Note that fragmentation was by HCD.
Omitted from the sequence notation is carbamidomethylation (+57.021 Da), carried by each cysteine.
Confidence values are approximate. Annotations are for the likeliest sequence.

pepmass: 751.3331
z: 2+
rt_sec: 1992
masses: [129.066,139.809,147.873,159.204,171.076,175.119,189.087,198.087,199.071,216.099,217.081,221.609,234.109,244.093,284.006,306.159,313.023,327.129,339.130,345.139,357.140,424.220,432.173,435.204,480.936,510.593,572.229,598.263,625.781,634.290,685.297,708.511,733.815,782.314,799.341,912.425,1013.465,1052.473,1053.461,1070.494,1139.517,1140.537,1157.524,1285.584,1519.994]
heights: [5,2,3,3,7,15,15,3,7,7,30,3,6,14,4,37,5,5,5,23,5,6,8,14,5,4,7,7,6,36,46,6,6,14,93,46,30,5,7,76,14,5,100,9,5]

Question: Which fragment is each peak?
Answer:
175.119	y1
306.159	y2
435.204	y3
598.263	y4
685.297	y5
799.341	y6
912.425	y7
1013.465	y8
1070.494	y9
1157.524	y10
1285.584	y11
217.081	b2
345.139	b3
432.173	b4
782.314	y6-NH3
1052.473	y9-H2O
1053.461	y9-NH3
1139.517	y10-H2O
634.290	y11-H2O++
199.071	b2-H2O
327.129	b3-H2O
572.229	b6-H2O
189.087	a2
198.087	int QS-H2O
216.099	int QS
244.093	int DQ

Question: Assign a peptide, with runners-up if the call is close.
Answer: TDQSGTINSYEMR (prob. 0.99)

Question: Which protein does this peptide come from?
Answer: Calpain-3 (CAPN3, P20807), residues 736 to 748.

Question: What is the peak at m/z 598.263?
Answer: The peak at m/z 598.263 belongs to y4, i.e. the last 4 residues (YEMR), charge 1+.